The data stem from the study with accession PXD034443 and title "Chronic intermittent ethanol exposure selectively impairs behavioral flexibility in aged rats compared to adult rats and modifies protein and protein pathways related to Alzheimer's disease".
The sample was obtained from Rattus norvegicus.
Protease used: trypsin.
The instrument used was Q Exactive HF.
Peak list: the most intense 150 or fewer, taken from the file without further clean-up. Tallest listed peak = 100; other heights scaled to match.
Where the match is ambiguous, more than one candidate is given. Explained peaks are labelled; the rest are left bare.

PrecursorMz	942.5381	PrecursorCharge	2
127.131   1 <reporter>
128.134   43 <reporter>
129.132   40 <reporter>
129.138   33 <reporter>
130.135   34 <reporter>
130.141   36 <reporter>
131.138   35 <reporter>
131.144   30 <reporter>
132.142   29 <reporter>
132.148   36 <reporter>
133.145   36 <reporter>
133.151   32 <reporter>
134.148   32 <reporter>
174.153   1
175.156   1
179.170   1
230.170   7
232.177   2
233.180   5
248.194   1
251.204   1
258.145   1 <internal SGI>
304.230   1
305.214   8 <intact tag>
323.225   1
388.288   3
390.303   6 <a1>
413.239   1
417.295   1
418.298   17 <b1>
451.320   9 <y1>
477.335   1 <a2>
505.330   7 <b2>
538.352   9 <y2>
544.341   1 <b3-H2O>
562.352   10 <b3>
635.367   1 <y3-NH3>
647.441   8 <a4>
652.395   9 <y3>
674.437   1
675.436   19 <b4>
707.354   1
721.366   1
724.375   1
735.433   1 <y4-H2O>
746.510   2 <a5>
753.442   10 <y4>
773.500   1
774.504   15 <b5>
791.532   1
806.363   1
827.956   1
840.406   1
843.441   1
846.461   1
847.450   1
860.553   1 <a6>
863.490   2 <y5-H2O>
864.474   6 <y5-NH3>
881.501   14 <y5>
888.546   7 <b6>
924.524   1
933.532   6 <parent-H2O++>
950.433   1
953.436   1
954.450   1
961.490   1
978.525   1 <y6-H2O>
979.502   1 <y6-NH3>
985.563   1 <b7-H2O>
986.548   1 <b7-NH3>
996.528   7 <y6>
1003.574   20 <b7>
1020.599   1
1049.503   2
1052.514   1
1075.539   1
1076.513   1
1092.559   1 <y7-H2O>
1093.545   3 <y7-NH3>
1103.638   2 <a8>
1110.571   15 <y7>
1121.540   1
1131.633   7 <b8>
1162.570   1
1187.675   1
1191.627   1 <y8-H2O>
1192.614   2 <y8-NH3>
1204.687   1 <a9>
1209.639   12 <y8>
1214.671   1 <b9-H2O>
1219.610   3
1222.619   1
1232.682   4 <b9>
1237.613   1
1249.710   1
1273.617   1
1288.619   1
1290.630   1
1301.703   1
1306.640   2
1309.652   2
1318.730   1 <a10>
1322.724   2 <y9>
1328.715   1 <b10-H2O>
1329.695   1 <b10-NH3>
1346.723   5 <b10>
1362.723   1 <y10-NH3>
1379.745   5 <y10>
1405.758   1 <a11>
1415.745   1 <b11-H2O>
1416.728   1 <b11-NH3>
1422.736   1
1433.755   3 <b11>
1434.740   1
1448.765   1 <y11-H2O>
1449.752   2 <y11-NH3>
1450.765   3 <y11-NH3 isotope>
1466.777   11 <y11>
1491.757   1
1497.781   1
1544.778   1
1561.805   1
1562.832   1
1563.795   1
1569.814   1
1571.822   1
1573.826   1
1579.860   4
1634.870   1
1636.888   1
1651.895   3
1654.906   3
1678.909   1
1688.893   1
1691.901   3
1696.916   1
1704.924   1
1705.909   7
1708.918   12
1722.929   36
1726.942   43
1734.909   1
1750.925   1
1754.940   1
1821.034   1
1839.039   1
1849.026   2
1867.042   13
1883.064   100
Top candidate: [TMTpro]-LSGIVNDQTNSK[TMTpro], probability 0.99
Elemental formula: C68[13C]14H140N18[15N]4O27; Error: +0.4 ppm; Share of listed intensity explained: 70%; Cleavages seen: 11 of 11; Taxon: Rattus norvegicus; Neutral mass: 1883.062 Da